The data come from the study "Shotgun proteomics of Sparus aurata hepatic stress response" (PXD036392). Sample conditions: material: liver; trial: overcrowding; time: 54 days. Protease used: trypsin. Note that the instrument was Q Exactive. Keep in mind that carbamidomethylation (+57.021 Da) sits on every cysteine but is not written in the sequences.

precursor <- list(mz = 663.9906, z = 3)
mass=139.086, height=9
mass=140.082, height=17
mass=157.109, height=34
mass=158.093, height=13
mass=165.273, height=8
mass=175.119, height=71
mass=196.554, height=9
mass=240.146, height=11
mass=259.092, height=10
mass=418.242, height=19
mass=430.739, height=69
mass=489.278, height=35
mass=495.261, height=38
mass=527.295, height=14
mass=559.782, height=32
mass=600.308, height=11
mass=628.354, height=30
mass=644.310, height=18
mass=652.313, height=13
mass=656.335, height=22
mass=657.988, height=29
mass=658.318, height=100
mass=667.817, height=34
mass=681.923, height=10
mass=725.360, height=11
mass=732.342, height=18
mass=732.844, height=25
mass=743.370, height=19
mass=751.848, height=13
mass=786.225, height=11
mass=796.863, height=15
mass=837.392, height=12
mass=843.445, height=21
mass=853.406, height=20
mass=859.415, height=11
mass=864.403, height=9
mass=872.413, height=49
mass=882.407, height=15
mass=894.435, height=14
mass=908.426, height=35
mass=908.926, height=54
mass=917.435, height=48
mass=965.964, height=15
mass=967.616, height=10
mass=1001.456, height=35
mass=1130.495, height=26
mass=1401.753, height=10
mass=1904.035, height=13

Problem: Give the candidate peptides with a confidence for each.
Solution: RQLEESEEESQRATAAR, probability 99%

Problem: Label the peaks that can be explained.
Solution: 157.109 y1-H2O; 158.093 y1-NH3; 175.119 y1; 259.092 internal-EE; 418.242 y4; 430.739 y8++; 489.278 y5; 495.261 y9++; 527.295 b4; 559.782 y10++; 628.354 y6-NH3; 656.335 b5; 657.988 parent-H2O+++; 658.318 parent-NH3+++; 667.817 y12++; 725.360 b6-H2O; 732.342 y13++; 732.844 y13++ M+1; 743.370 b6; 796.863 y14++; 837.392 b14++; 843.445 y8-NH3; 853.406 y15++; 864.403 b15-NH3++; 872.413 b7; 908.426 b16++; 908.926 y16-NH3++; 917.435 y16++; 1001.456 b8; 1130.495 b9

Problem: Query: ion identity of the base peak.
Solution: Ion parent-NH3+++ is the peak at m/z 658.318: the whole peptide after loss of ammonia.